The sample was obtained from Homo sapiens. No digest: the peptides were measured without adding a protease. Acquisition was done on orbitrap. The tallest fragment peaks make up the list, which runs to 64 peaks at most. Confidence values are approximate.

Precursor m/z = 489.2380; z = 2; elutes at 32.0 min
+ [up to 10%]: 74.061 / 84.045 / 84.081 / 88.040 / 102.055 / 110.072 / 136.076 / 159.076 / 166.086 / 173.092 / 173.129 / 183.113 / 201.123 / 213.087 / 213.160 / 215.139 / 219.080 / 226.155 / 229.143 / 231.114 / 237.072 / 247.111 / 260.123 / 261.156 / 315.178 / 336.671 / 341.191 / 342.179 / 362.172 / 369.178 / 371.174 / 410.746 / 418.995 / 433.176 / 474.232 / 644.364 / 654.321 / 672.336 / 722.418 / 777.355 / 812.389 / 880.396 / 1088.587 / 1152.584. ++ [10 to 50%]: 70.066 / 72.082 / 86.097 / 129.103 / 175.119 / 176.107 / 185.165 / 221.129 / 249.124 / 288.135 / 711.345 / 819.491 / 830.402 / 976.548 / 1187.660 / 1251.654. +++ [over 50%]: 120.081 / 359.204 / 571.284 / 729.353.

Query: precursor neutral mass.
976.461 Da, which is the difference m/z − 1.00728 multiplied by 2.

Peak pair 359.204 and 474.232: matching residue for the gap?
The gap amounts to 115.028; the matching residue is aspartate (D) at residue mass 115.027.

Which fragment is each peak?
175.119 = y1 +R, 359.204 = y3 +PS, 474.232 = y4 +D, 571.284 = y5 +P, 672.336 = y6 +T, 336.671 = y6^2+, 729.353 = y7 +G, 830.402 = y8 +T, 249.124 = b2 +FT, 341.191 = y3-H2O, 342.179 = y3-NH3, 654.321 = y6-H2O, 711.345 = y7-H2O, 812.389 = y8-H2O, 231.114 = b2-H2O, 288.135 = b3-H2O, 221.129 = a2, 159.076 = int(TG), 213.087 = int(PD), 260.123 = int(TGT), 70.066 = imm(P), 74.061 = imm(T), 88.040 = imm(D), 120.081 = imm(F)

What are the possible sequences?
- FTGTPDPSR, probability 0.99

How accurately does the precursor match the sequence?
Referenced to the computed m/z of 489.2380, the error is 0.0 ppm.